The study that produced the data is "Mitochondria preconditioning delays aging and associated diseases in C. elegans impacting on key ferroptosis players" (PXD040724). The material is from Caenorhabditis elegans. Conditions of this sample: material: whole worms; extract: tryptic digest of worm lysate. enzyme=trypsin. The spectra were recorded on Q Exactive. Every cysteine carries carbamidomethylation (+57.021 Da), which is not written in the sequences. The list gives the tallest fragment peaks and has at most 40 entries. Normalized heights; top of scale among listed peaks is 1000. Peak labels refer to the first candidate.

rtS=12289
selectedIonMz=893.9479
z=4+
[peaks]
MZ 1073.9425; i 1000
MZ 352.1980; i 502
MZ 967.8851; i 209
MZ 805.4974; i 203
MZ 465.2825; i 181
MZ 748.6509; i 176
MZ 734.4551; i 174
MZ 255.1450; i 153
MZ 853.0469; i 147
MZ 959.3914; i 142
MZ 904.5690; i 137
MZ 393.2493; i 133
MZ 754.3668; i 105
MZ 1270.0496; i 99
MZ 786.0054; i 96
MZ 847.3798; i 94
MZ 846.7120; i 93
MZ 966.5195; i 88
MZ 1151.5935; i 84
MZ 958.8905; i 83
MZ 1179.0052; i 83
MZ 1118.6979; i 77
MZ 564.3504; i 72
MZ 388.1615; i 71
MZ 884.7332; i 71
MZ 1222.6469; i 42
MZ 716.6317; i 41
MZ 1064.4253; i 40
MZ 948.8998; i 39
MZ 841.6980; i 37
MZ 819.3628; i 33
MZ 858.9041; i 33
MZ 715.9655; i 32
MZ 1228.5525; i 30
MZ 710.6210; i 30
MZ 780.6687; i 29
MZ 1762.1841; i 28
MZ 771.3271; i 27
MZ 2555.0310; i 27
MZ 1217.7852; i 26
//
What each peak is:
255.1450: y2
352.1980: y3
388.1615: b3
465.2825: y4
564.3504: y5
715.9655: b20^3+
734.4551: y7
786.0054: b22^3+
805.4974: y8
904.5690: y9
958.8905: b18-H2O^2+
959.3914: b18-H2O^2+ isotope
967.8851: b18^2+
1064.4253: b20-H2O^2+
1118.6979: y11
1270.0496: b24-NH3^2+
Peptide call: YSHIDMGGCSGDHPSVSFPNPLVTLVAGLVLPHV
Estimated confidence: probable, 90%
Mods: only the fixed ones | Elemental formula: C160H246N42O47S2 | Calculated monoisotopic mass: 3571.7592 Da | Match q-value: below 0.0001 | Neutral mass: 3571.762 Da | Residues whose order the peaks leave open: Y1-H3, I4-F18, P19-N20, P21-L22, T24-L25, G28-L29, H33-V34